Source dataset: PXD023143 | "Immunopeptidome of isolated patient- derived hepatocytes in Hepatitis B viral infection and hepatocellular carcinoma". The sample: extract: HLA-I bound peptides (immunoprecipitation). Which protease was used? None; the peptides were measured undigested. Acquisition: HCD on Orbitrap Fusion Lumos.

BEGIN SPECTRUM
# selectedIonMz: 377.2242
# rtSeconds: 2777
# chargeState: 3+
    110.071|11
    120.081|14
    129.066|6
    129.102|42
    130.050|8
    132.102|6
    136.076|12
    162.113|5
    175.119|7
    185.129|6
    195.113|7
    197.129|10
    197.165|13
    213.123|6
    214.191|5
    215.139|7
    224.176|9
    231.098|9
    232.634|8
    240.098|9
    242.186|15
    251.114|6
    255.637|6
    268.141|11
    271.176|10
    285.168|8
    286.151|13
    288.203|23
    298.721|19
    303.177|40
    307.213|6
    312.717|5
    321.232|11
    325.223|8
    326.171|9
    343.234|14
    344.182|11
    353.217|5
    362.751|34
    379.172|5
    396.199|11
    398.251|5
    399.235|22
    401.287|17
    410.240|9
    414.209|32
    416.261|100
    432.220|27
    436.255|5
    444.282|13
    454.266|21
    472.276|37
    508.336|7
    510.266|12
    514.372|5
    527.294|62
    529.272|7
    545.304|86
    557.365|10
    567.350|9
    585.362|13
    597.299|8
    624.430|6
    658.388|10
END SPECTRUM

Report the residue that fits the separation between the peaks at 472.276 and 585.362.
The spacing comes out at 113.086. That corresponds to leucine or isoleucine (L/I), residue mass 113.084.

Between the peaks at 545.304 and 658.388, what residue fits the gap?
A difference of 113.084 is observed; it matches leucine or isoleucine (L/I), residue mass 113.084.

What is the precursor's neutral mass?
1128.651 Da, found by subtracting 1.00728 from the m/z and multiplying the difference by 3.

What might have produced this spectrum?
KLTELEQRI 0.99

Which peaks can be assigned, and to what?
132.102 -> y1 | 197.129 -> internal-LT-H2O | 214.191 -> a2 | 215.139 -> internal-LT | 224.176 -> b2-H2O | 231.098 -> internal-TE | 242.186 -> b2 | 271.176 -> y2-NH3 | 285.168 -> internal-QR | 288.203 -> y2 | 325.223 -> b3-H2O | 326.171 -> internal-LTE-H2O | 343.234 -> b3 | 344.182 -> internal-LTE | 396.199 -> internal-EQR-H2O | 398.251 -> y3-H2O | 399.235 -> y3-NH3 | 414.209 -> internal-EQR | 416.261 -> y3 | 444.282 -> a4 | 454.266 -> b4-H2O | 472.276 -> b4 | 527.294 -> y4-H2O | 545.304 -> y4 | 557.365 -> a5 | 567.350 -> b5-H2O | 585.362 -> b5 | 658.388 -> y5

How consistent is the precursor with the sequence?
Against the calculated m/z of 377.2240, the error is +0.4 ppm.

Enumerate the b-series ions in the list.
b2, b3, b4 and b5.